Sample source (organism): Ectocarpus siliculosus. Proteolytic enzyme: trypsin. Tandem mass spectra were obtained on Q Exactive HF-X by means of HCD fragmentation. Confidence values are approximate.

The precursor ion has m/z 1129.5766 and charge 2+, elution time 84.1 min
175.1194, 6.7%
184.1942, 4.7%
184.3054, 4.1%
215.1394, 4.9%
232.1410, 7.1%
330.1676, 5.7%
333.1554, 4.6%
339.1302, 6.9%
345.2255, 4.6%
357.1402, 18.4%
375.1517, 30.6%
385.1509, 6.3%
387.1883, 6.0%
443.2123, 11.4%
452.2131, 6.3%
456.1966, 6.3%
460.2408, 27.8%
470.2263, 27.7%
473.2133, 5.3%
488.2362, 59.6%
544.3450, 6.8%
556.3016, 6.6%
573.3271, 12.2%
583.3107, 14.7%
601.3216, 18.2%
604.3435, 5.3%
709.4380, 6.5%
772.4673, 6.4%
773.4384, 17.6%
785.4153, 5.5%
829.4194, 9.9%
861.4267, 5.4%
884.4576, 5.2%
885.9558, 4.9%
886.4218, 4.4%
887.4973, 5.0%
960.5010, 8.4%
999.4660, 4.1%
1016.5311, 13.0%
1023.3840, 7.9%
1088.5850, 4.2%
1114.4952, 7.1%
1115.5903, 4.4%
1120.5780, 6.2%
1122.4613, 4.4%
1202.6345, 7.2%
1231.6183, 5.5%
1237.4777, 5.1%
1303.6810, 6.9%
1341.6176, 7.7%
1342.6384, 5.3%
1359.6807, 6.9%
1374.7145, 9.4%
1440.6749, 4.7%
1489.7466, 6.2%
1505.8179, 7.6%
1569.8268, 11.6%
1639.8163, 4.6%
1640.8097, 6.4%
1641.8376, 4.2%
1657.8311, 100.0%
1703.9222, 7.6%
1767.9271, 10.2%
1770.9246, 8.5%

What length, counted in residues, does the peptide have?
21 residues long.

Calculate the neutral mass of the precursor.
Applying (m/z − 1.00728) × 2 yields 2257.139 Da.

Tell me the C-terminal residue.
Arginine, symbol R.

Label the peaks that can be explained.
175.1194 -> y1; 232.1410 -> y2; 345.2255 -> y3; 773.4384 -> y7; 1016.5311 -> y9; 1231.6183 -> y11; 1359.6807 -> y12; 1569.8268 -> y14; 785.4153 -> y14++; 1767.9271 -> y16; 884.4576 -> y16++; 333.1554 -> b3; 709.4380 -> y7-CH4SO; 1342.6384 -> y12-NH3; 1505.8179 -> y14-CH4SO; 1703.9222 -> y16-CH4SO; 473.2133 -> b5-H2O; 1120.5780 -> p-H2O++

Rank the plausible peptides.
{"QGFSAPTPIQSQGWPM(ox)ALLGR": "99%"}

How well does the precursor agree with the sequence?
The error is +3.2 ppm relative to the theoretical m/z of 1129.5730.

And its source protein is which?
RNA helicase (Esi_0104_0010, D7FGZ5), residues 144 to 164.